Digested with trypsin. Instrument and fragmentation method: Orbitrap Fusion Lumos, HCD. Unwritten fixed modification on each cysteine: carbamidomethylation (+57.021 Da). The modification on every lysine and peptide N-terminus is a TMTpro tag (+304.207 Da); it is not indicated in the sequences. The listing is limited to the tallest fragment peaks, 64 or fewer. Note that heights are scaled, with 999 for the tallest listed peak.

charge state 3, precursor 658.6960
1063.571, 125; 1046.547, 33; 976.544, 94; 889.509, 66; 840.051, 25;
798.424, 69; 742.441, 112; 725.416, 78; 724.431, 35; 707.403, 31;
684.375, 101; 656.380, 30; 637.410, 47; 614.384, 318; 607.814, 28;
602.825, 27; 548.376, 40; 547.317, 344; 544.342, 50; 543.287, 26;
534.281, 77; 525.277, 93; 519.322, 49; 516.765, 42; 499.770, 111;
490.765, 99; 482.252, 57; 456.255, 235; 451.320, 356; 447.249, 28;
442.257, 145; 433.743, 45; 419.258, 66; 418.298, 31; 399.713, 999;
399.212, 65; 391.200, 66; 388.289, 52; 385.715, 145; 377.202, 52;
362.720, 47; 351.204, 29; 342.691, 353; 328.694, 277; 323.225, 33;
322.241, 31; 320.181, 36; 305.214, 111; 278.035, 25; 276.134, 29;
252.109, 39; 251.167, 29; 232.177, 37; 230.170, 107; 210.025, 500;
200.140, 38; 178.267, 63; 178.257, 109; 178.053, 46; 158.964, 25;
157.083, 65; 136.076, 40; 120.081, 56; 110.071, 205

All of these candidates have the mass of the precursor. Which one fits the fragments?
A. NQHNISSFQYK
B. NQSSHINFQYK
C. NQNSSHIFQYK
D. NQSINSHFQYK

Answer: A

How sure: secure
Peaks accounted for: [(399.713, "b4²⁺"), (451.320, "y1"), (342.691, "b3²⁺"), (547.317, "b2"), (614.384, "y2"), (456.255, "b5²⁺"), (110.071, "imm. H"), (1063.571, "y6"), (742.441, "y3"), (499.770, "b6²⁺"), (305.214, "tag ion"), (684.375, "b3"), (490.765, "b6-H2O²⁺"), (976.544, "y5"), (725.416, "y3-NH3"), (534.281, "b7-H2O²⁺"), (798.424, "b4"), (391.200, "b4-NH3²⁺"), (889.509, "y4"), (419.258, "b1"), (120.081, "imm. F"), (519.322, "a2"), (136.076, "imm. Y"), (252.109, "internal HN"), (724.431, "y3-H2O"), (1046.547, "y6-NH3"), (656.380, "a3"), (276.134, "internal FQ"), (607.814, "b8-H2O²⁺"), (447.249, "b5-H2O²⁺"), (543.287, "b7²⁺")]